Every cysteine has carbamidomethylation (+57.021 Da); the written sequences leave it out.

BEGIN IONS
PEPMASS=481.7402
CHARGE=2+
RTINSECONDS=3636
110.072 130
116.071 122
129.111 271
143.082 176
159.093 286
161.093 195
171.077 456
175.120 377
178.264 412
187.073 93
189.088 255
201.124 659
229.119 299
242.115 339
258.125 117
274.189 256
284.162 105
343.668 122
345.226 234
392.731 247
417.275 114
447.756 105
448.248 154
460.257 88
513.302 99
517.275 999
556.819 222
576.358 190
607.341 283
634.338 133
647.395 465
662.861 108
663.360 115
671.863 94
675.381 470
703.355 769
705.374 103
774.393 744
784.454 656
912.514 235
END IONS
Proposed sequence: STAWGDVAR
Confidence: 0.99
Modifications: none | Formula: C41H63N13O14 | Bonds covered: 6 of 8 | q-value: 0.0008 | Residues whose order the peaks leave open: S1-T2, V7-A8
Fragment matches:
- y5, 517.275
- y6, 703.355
- y7, 774.393
- b2-H2O, 171.077
- y1, 175.120
- b3-H2O, 242.115
- immonium W, 159.093
- b2, 189.088
- y3, 345.226
- a2, 161.093
- y6-NH3 2+, 343.668
- int(AW), 258.125
- y4, 460.257

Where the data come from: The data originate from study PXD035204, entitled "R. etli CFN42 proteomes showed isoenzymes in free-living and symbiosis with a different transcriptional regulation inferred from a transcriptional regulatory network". The biological material was derived from Rhizobium etli CFN 42. enzyme=trypsin. Precursors were fragmented using HCD; instrument: LTQ.